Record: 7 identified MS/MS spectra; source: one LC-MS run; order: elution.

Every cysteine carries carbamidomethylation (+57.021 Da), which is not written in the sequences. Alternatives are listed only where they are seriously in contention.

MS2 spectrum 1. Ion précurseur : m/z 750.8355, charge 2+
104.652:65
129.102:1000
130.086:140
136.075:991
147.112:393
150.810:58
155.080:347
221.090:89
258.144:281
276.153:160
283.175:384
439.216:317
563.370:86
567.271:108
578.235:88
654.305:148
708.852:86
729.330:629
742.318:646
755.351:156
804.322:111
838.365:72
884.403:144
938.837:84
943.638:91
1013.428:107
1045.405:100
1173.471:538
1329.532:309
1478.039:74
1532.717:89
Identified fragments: 147.11 y1; 276.15 y2; 439.22 y3; 567.27 y5; 654.31 y6; 755.35 y7; 884.40 y8; 1013.43 y9; 1173.47 y10; 129.10 y1-H2O; 130.09 y1-NH3; 258.14 y2-H2O; 578.24 y10-H2O++; 742.32 parent-NH3++; 136.08 imm Y
Best match: (carb)-KGVCEETSGAYEK [99%]
Calculated monoisotopic mass: 1499.6562 Da
Precursor mass error: +0.1 ppm
Protein: Protein AMBP (AMBP, P02760)
Residues: 88-100
Measured neutral mass: 1499.656 Da

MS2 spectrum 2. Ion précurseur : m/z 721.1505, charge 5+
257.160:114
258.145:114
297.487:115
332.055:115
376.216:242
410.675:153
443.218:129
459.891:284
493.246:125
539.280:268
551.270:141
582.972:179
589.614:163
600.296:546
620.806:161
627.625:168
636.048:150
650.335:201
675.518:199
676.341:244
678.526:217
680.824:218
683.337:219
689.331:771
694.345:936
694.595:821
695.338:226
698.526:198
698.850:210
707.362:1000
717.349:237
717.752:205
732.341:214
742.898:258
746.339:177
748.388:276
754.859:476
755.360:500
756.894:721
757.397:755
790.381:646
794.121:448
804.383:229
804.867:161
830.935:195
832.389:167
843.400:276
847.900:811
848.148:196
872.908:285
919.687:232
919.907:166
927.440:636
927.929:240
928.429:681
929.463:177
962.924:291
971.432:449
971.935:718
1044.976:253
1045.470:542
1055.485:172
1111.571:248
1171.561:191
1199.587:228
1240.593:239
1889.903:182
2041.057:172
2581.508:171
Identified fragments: 376.22 y3; 539.28 y4; 676.34 y5; 790.38 y6; 927.44 y7; 1111.57 y9; 1240.59 y10; 620.81 y10++; 689.33 y11++; 459.89 y11+++; 754.86 y12++; 804.38 y13++; 847.90 y14++; 927.93 y15++; 971.43 y16++; 1044.98 y17++; 650.34 b11++; 707.36 b12++; 756.89 b13++; 582.97 b15+++; 257.16 y2-H2O; 258.15 y2-NH3; 680.82 y11-NH3++; 746.34 y12-NH3++; 962.92 y16-NH3++; 698.85 b12-NH3++; 748.39 b13-NH3++; 1889.90 b16-NH3; 717.35 parent-H2O^5; 755.36 y12++ iso1; 757.40 b13++ iso1; 928.43 y15++ iso1; 971.94 y16++ iso1; 1045.47 y17++ iso1
Best match: LTVDKSRWQQGNVFSCSVMHEALHNHYTQK at M+1 [90%]
Calculated monoisotopic mass: 3599.7150 Da
Measured neutral mass: 3600.716 Da (M+1 peak)

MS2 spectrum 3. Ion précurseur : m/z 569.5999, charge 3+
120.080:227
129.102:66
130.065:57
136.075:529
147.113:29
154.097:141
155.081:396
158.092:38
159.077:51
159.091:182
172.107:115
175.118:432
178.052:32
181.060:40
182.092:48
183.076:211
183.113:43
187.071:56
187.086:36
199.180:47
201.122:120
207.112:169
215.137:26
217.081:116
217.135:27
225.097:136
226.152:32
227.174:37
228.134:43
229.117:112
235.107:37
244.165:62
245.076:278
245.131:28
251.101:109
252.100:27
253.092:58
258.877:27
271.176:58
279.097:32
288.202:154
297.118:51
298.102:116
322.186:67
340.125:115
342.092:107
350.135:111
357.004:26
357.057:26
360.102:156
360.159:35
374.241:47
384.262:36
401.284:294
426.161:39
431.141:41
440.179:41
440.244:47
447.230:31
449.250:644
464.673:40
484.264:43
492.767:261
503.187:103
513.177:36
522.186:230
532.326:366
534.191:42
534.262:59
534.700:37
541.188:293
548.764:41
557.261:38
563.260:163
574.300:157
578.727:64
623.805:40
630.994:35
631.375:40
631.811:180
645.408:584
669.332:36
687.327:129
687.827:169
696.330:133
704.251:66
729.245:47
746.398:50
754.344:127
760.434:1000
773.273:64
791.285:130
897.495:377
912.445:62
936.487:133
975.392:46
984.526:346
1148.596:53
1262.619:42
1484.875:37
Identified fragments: 175.12 y1; 288.20 y2; 401.28 y3; 532.33 y4; 645.41 y5; 760.43 y6; 897.50 y7; 449.25 y7++; 984.53 y8; 492.77 y8++; 574.30 y9++; 1262.62 y10; 631.81 y10++; 696.33 y11++; 158.09 y1-NH3; 271.18 y2-NH3; 384.26 y3-NH3; 440.24 y7-H2O++; 687.33 y11-H2O++; 182.09 b2-H2O; 183.08 b2-NH3; 297.12 b3-H2O; 298.10 b3-NH3; 426.16 b4-H2O; 541.19 b5-H2O; 704.25 b6-H2O; 791.29 b7-H2O; 464.67 b8-H2O++; 522.19 b9-H2O++; 578.73 b10-H2O++; 172.11 a2; 563.26 parent-H2O+++; 159.08 int(AD-CO); 187.07 int(AD); 199.18 int(LL-CO); 201.12 int(DL-CO); 217.08 int(DE-CO); 217.14 int(LM-CO); 225.10 int(SH); 227.17 int(LL); 229.12 int(DL); 245.08 int(DE); 245.13 int(LM); 251.10 int(YS); 253.09 int(HD); 279.10 int(DY); 340.13 int(SHD); 342.09 int(DED-H2O); 360.10 int(DED); 360.16 int(DLM); 431.14 int(ADED); 503.19 int(DYSH); 136.08 imm Y; 687.83 y11-H2O++ iso1
Best match: QADEDYSHDLMLLR at M+1 [90%]
Calculated monoisotopic mass: 1704.7777 Da
Protein: Kallikrein-1 (KLK1, P06870)
Residues: 112-125
Measured neutral mass: 1705.778 Da (M+1 peak)

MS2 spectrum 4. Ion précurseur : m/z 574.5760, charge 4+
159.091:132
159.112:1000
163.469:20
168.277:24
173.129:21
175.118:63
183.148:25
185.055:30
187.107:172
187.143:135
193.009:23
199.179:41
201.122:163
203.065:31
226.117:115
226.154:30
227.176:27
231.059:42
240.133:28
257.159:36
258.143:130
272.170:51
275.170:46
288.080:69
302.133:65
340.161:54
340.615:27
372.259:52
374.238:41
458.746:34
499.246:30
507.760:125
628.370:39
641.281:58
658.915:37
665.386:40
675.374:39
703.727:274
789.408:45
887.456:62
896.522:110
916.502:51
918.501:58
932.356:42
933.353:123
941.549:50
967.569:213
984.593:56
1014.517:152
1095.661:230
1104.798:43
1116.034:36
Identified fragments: 275.17 y2; 374.24 y3; 789.41 y7; 1014.52 y9; 507.76 y9++; 665.39 y17+++; 703.73 y18+++; 187.11 b2; 302.13 b3; 257.16 y2-H2O; 258.14 y2-NH3; 499.25 y9-NH3++; 159.11 a2; 226.12 int(PQ); 226.15 int(KP); 340.16 int(PQN); 641.28 int(PQNTAE); 159.09 imm W
Best match: SVDIWLRVLAKPQNTAEVQK [90%]
Calculated monoisotopic mass: 2294.2747 Da
Precursor mass error: +0.1 ppm
Protein: Poliovirus receptor (PVR, P15151)
Residues: 134-153
Measured neutral mass: 2294.275 Da

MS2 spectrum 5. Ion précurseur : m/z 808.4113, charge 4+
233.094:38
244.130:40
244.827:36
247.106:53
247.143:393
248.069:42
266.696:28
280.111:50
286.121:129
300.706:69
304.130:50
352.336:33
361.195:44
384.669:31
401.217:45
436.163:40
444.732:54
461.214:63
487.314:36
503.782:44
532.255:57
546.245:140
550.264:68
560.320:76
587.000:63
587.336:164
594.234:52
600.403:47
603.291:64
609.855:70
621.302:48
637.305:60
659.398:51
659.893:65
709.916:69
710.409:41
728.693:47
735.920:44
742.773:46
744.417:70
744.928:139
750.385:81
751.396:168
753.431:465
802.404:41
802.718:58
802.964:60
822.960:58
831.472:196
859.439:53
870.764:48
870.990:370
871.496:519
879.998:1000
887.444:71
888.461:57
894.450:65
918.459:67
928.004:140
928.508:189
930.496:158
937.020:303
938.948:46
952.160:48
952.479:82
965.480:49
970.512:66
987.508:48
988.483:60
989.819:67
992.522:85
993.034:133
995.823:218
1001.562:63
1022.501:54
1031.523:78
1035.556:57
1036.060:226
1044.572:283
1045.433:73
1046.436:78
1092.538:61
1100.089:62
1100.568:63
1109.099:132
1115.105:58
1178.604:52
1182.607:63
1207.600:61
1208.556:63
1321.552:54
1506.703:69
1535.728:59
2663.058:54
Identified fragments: 487.31 y3; 600.40 y4; 300.71 y4++; 503.78 y8++; 560.32 y9++; 609.86 y10++; 659.40 y11++; 709.92 y12++; 753.43 y13++; 802.96 y14++; 831.47 y15++; 880.00 y16++; 587.00 y16+++; 937.02 y17++; 1044.57 y19++; 870.76 y23+++; 894.45 y24+++; 247.14 b2; 550.26 b5; 621.30 b6; 744.42 y13-H2O++; 744.93 y13-NH3++; 822.96 y15-NH3++; 870.99 y16-H2O++; 871.50 y16-NH3++; 928.00 y17-H2O++; 928.51 y17-NH3++; 992.52 y18-NH3++; 1035.56 y19-H2O++; 1036.06 y19-NH3++; 1100.09 y20-NH3++; 461.21 b4-H2O; 532.26 b5-H2O; 603.29 b6-H2O; 233.09 int(MT); 244.13 int(TAA); 248.07 int(SC); 286.12 int(MTA-H2O); 304.13 int(MTA); 436.16 int(CFQ)
Best match: FVMTAASCFQSQNPGVSTVVLGAYDLRRR [99%]
Calculated monoisotopic mass: 3229.6125 Da
Precursor mass error: +1.1 ppm
Protein: Azurocidin (AZU1, P20160)
Residues: 61-89
Measured neutral mass: 3229.616 Da

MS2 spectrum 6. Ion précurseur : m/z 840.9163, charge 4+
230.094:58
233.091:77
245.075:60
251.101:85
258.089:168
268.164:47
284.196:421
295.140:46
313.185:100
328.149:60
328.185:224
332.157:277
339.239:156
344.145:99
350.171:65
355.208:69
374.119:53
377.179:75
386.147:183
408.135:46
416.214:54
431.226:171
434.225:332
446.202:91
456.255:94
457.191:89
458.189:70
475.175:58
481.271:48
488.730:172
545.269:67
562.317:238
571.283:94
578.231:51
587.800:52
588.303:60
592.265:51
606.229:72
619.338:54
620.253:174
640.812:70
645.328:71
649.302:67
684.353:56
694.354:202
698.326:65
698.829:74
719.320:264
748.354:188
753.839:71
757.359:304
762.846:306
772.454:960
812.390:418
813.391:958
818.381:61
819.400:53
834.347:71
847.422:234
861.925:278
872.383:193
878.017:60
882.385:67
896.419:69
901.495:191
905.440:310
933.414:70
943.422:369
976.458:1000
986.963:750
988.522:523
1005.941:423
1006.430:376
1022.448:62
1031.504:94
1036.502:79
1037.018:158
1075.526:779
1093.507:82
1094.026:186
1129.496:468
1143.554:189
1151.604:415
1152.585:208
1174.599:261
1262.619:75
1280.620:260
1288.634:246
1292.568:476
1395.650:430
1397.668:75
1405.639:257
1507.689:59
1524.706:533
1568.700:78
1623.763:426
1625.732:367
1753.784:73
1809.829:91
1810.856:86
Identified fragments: 434.23 y4; 562.32 y5; 772.45 y7; 901.50 y8; 988.52 y9; 1151.60 y10; 1280.62 y11; 640.81 y11++; 1395.65 y12; 698.33 y12++; 1524.71 y13; 762.85 y13++; 1623.76 y14; 812.39 y14++; 861.93 y15++; 905.44 y16++; 986.96 y17++; 1036.50 y18++; 1093.51 y19++; 684.35 b6; 813.39 b7; 976.46 b8; 488.73 b8++; 1075.53 b9; 1174.60 b10; 587.80 b10++; 1288.63 b11; 694.35 b12++; 819.40 b14++; 416.21 y4-H2O; 1262.62 y11-H2O; 1507.69 y13-NH3; 753.84 y13-H2O++; 896.42 y16-H2O++; 1031.50 b18-H2O++; 233.09 int(YS-H2O); 245.08 int(ED); 251.10 int(YS); 313.19 int(VVN); 328.15 int(PET); 328.19 int(VVE); 332.16 int(VYS-H2O); 339.24 int(LKP); 344.15 int(VED); 350.17 int(VYS); 374.12 int(EDE); 377.18 int(NVY); 408.14 int(DEY); 457.19 int(PETE); 620.25 int(PETEY); 719.32 int(PETEYV); 588.30 b10++ iso1; 698.83 y12++ iso1
Best match: DLKPETEYVVNVYSVVEDEYSEPLKGTEK at M+1 [90%]
Calculated monoisotopic mass: 3358.6344 Da
Protein: Collagen alpha-1(XII) chain (COL12A1, Q99715)
Residues: 1443-1471
Measured neutral mass: 3359.636 Da (M+1 peak)
Looks chimeric with: AIVLDPCQGYLYWADWDTHAK (3+), giving 284.20 b3; 355.21 y3; 456.26 y4; 571.28 y5; 757.36 y6; 872.38 y7; 943.42 y8; 1129.50 y9; 1292.57 y10; 1405.64 y11; 1568.70 y12; 1625.73 y13; 1753.78 y14

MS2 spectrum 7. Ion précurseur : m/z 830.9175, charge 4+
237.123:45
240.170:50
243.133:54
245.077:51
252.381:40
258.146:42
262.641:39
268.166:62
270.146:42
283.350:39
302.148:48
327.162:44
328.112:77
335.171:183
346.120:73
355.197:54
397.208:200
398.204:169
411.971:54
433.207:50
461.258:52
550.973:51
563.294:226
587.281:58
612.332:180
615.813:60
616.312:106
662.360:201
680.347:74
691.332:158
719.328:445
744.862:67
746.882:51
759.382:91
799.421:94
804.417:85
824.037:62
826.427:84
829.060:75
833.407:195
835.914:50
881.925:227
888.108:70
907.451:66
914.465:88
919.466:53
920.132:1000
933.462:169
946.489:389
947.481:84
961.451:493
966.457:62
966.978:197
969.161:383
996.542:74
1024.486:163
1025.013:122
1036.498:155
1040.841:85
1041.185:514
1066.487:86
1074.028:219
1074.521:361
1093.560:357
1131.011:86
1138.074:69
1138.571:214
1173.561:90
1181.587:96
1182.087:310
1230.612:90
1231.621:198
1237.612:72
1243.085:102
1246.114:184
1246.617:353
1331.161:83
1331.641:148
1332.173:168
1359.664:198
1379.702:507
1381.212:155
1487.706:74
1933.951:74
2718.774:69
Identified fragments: 563.29 y5; 662.36 y6; 799.42 y7; 946.49 y8; 1093.56 y9; 1230.61 y10; 615.81 y10++; 1359.66 y11; 1487.71 y12; 881.93 y14++; 966.98 y16++; 1024.49 y17++; 1074.03 y18++; 1138.07 y19++; 1181.59 y20++; 1246.11 y21++; 1331.16 y23++; 1040.84 y28+++; 1379.70 b25++; 920.13 b25+++; 969.16 b26+++; 1237.61 y21-NH3++; 270.15 b3-H2O; 327.16 b4-H2O; 398.20 b5-H2O; 826.43 parent-H2O++++; 243.13 int(IE); 258.15 int(ISG); 268.17 int(PGI); 302.15 int(FPG); 397.21 int(PGIE); 433.21 int(DAVF); 612.33 int(PGIESK); 1074.52 y18++ iso1; 1246.62 y21++ iso1
Best match: SISGAFPGIESKVDAVFQQEHFFHVFSGPR [99%]
Calculated monoisotopic mass: 3319.6414 Da
Precursor mass error: -0.2 ppm
Protein: Neutrophil collagenase (MMP8, P22894)
Residues: 412-441
Measured neutral mass: 3319.641 Da

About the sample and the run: Species of origin: Homo sapiens. Sample conditions: material: urine; method: MStern blot, Q Exactive, 75 min gradient, DDA. Proteins were proteolysed with trypsin. Fragmentation used: HCD.